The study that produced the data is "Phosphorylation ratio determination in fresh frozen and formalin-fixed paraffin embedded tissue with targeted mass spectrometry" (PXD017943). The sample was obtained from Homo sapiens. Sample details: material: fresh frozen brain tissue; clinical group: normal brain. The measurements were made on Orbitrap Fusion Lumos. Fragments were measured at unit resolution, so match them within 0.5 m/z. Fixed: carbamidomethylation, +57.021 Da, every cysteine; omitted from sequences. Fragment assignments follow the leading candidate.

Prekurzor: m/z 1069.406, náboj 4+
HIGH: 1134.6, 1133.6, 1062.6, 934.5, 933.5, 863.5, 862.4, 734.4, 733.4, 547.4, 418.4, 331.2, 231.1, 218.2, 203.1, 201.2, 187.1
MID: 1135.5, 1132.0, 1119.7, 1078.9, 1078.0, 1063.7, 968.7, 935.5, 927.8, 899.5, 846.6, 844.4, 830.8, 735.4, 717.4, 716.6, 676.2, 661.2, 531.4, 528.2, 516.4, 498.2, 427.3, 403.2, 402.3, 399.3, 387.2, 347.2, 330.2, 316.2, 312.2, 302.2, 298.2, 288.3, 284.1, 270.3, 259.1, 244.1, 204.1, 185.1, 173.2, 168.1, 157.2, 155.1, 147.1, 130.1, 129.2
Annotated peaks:
m/z 147.1: y1 +K
m/z 218.2: y2 +A
m/z 347.2: y3 +E
m/z 418.4: y4 +A
m/z 547.4: y5 +E
m/z 733.4: y7 +GE
m/z 862.4: y8 +E
m/z 933.5: y9 +A
m/z 1062.6: y10 +E
m/z 1133.6: y11 +A
m/z 968.7: y18(2+)
m/z 203.1: b2 +SD
m/z 331.2: b3 +Q
m/z 402.3: b4 +A
m/z 531.4: b5 +E
m/z 717.4: b7 +EG
m/z 129.2: y1-H2O
m/z 201.2: y2-NH3
m/z 844.4: y8-H2O
m/z 185.1: b2-H2O
m/z 899.5: b17-H3PO4(2+)
m/z 734.4: y7 isotope
m/z 863.5: y8 isotope
m/z 934.5: y9 isotope
m/z 1063.7: y10 isotope
m/z 1134.6: y11 isotope
First choice: SDQAEEGGS(ph)EKEGS(ph)SEKEEGEQEEGETEAEAEGEEAEAK - 25%; alternatively SDQAEEGGS(ph)EKEGSS(ph)EKEEGEQEEGETEAEAEGEEAEAK - 25%; alternatively SDQAEEGGSEKEGS(ph)S(ph)EKEEGEQEEGETEAEAEGEEAEAK - 25%; alternatively another sequence or form - 25%
The site of the modification is ambiguous.